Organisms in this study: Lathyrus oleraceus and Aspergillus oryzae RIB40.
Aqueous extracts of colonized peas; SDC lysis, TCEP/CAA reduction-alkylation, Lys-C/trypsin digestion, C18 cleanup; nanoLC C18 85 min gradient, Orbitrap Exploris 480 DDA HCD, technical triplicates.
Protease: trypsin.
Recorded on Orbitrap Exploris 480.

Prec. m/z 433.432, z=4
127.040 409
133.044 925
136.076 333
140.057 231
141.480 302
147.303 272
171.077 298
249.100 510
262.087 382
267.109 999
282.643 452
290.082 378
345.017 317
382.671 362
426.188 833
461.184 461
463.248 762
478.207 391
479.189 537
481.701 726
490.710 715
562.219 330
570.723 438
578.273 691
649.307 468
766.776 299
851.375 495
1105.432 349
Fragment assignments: 267.109 = b2; 133.044 = imm. C(cam); 426.188 = y7^2; 463.248 = y3; 481.701 = y8-H2O^2; 490.710 = y8^2; 578.273 = y4; 249.100 = b2-H2O; 851.375 = y7; 649.307 = y5; 461.184 = b4-NH3; 570.723 = y9^2; 478.207 = b4; 262.087 = int. C(+57.02)E-CO; 290.082 = int. C(+57.02)E; 382.671 = y6^2; 562.219 = y9-NH3^2
Sequences that fit:
1. EHPNLC(+57.02)ESDADC(+57.02)RK | 90%
Molecular formula: C67H107N23O27S2 | Share of listed intensity explained: 72% | Bond coverage: 9 of 13 | Cleavage: one end was not made by the enzyme | Stretches of unproven order: E1-H2, P3-N4, C12-K14